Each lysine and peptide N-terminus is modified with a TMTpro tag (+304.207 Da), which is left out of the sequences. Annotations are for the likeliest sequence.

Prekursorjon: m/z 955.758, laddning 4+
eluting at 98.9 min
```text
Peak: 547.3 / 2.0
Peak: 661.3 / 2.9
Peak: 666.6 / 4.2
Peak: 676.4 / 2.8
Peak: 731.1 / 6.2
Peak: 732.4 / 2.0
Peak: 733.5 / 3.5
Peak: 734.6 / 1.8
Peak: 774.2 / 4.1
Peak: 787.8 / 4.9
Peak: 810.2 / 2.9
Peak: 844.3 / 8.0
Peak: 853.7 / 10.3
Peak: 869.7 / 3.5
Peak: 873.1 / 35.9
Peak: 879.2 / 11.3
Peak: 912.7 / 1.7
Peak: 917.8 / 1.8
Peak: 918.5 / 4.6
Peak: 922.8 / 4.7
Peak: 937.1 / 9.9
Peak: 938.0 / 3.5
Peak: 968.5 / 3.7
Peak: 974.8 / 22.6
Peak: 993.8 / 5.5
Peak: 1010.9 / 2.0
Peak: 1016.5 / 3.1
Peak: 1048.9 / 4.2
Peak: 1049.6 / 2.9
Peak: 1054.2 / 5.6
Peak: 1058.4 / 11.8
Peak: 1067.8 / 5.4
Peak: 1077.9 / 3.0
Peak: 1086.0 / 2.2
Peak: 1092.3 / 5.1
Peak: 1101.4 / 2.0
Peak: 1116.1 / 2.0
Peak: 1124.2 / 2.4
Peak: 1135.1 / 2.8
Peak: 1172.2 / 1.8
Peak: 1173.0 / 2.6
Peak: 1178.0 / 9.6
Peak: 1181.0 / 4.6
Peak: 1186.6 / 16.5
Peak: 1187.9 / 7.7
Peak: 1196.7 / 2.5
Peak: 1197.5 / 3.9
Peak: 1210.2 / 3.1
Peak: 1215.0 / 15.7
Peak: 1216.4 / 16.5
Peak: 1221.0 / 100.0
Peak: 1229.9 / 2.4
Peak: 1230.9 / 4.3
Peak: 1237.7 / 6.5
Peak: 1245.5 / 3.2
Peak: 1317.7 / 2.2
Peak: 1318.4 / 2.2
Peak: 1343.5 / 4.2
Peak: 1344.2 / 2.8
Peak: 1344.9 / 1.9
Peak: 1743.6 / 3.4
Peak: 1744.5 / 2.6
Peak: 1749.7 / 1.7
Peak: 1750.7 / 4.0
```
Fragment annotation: 661.3: y6 | 1186.6: y11 | 853.7: y13^2 | 974.8: y15^2 | 1067.8: y17^2 | 1124.2: y18^2 | 1181.0: y19^2 | 1245.5: y20^2 | 547.3: b2 | 676.4: b3 | 918.5: b5 | 666.6: b8^2 | 731.1: b9^2 | 937.1: b13^2 | 993.8: b14^2 | 1058.4: b15^2 | 1317.7: b17^2 | 879.2: b17^3 | 1178.0: b26^3 | 1216.4: b27^3
Best hit: LEELERQEELLGELESKPDTVIANGEDR
Certainty: 99%
Formula: C151[13C]14H273N39[15N]4O59
Theoretical neutral mass: 3819.0035 Da
Bond coverage: 14 of 27
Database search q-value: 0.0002
Protein: Unconventional prefoldin RPB5 interactor (Uri1, Q3TLD5)
Taxon: Mus musculus
Observed mass: 3819.003 Da

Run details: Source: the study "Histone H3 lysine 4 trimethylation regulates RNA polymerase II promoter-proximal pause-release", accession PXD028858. The sample under study is from Mus musculus. Experimental condition: strain: E14 embryonic stem cells, DPY30-mAID; material: cells; extract: immunoprecipitate; mixed conditions: vehicle (DMSO) 0 h and auxin 8 h; anti-RNA polymerase II and IgG control pull-downs. Protease: trypsin. For these measurements the instrument was Orbitrap Fusion Lumos and fragmentation was done by CID. Fragments were measured at unit resolution, so match them within 0.5 m/z.